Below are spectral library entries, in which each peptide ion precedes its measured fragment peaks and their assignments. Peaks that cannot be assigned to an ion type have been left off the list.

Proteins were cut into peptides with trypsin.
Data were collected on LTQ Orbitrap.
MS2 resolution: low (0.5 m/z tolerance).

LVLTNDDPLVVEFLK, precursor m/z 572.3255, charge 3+
mz:213.16 ab:94 b2
mz:318.26 ab:69 y5 2+
mz:367.95 ab:341 y6 2+
mz:434.83 ab:127 b8 2+
mz:472.77 ab:204 y8 2+
mz:491.35 ab:384 b9 2+
mz:536.47 ab:189 y4
mz:537.35 ab:82 y4 isotope
mz:540.79 ab:834 b10 2+
mz:566.37 ab:534 precursor-H2O 3+
mz:590.58 ab:179 b11 2+
mz:635.56 ab:1000 y5
mz:636.58 ab:223 y5 isotope
mz:728.41 ab:116 b13 2+
mz:734.44 ab:840 y6
mz:735.39 ab:487 y6 isotope
mz:751.87 ab:456 y13 2+
mz:771.48 ab:152 b7
mz:868.46 ab:354 b8
mz:869.30 ab:68 b8 isotope
mz:981.54 ab:457 b9
mz:982.64 ab:80 b9 isotope
mz:1080.63 ab:83 b10
Match confidence: near certain, 99%

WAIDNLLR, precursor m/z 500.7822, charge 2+
mz:158.12 ab:35 y1-NH3
mz:174.98 ab:148 y1
mz:230.08 ab:139 a2
mz:258.12 ab:298 b2
mz:288.40 ab:138 y2
mz:371.27 ab:105 b3
mz:401.34 ab:37 y3
mz:486.28 ab:95 b4
mz:515.46 ab:167 y4
mz:583.40 ab:64 b5-NH3
mz:630.41 ab:458 y5
mz:631.46 ab:30 y5 isotope
mz:696.28 ab:166 b6-NH3
mz:743.56 ab:1000 y6
mz:744.54 ab:149 y6 isotope
mz:797.45 ab:72 y7-NH3
mz:809.40 ab:157 b7-NH3
mz:814.42 ab:139 y7
mz:826.48 ab:49 b7
Match confidence: near certain, 99%

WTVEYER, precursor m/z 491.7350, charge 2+
mz:175.05 ab:22 y1
mz:260.21 ab:49 a2
mz:288.09 ab:103 b2
mz:304.17 ab:54 y2
mz:369.24 ab:72 b3-H2O
mz:370.23 ab:19 b3-H2O isotope
mz:467.39 ab:118 y3
mz:483.11 ab:1000 precursor-H2O 2+
mz:516.29 ab:28 b4
mz:596.31 ab:151 y4
mz:695.48 ab:447 y5
mz:796.39 ab:57 y6
mz:797.47 ab:32 y6 isotope
Match confidence: near certain, 99%

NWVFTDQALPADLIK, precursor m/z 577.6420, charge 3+
mz:328.94 ab:225 y6 2+
mz:385.35 ab:83 y7 2+
mz:400.13 ab:53 b3
mz:482.09 ab:124 b8 2+
mz:484.70 ab:119 y9 2+
mz:529.26 ab:93 b4-H2O or b9-H2O 2+
mz:538.51 ab:1000 b9 2+
mz:542.38 ab:327 y10 2+
mz:571.82 ab:427 precursor-H2O 3+
mz:656.47 ab:844 y6
mz:657.59 ab:108 y6 isotope
mz:716.34 ab:120 y13 2+
mz:769.67 ab:74 y7
mz:792.83 ab:119 b14 2+
mz:962.43 ab:225 b8
mz:1075.63 ab:77 b9
Match confidence: near certain, 99%